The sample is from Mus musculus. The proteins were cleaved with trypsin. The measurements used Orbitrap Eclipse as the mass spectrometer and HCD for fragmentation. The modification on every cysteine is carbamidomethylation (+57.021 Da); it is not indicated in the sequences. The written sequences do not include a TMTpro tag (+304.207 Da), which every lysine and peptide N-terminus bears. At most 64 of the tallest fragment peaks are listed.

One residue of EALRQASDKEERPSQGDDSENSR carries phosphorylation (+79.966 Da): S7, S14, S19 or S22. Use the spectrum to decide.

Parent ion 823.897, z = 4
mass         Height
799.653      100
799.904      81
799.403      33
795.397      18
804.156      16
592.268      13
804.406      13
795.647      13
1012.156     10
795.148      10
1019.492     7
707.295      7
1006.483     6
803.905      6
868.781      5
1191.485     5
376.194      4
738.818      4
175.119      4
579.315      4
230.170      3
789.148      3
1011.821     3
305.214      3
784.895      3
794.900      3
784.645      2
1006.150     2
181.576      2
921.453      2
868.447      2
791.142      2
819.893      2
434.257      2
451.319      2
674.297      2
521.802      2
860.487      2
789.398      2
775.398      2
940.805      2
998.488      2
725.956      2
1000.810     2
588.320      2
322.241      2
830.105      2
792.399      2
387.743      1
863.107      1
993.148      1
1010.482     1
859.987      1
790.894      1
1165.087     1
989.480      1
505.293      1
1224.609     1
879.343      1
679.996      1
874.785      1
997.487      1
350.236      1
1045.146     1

It sits on S7: EALRQAS(+79.97)DKEERPSQGDDSENSR. When tested against y13++ at 738.818, y15++ at 1019.492 and y11 at 1191.485, the placement at S7 holds and the placement at S14 does not. When tested against y5 at 592.268, y6 at 707.295 and y15++ at 1019.492, the placement at S7 holds and the placement at S19 does not. S7 fits y5 at 592.268, y6 at 707.295 and y15++ at 1019.492; the alternative, S22, fails to.

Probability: 99%
Explained peaks: precursor-H3PO4++++ M+1 at 799.653, precursor-H3PO4++++ M+2 at 799.904, precursor-H3PO4++++ at 799.403, y5 at 592.268, y15++ at 1019.492, y6 at 707.295, y11 at 1191.485, y3 at 376.194, y13++ at 738.818, y1 at 175.119, b8-H3PO4++ at 579.315, whole tag at 305.214, b1 at 434.257, y12++ at 674.297, b7-H3PO4++ at 521.802, b10-H3PO4++ M+1 at 860.487, b4++ at 387.743, y15-H2O++ at 1010.482, b10-H3PO4++ at 859.987, b2 at 505.293, y8 at 879.343, y15+++ at 679.996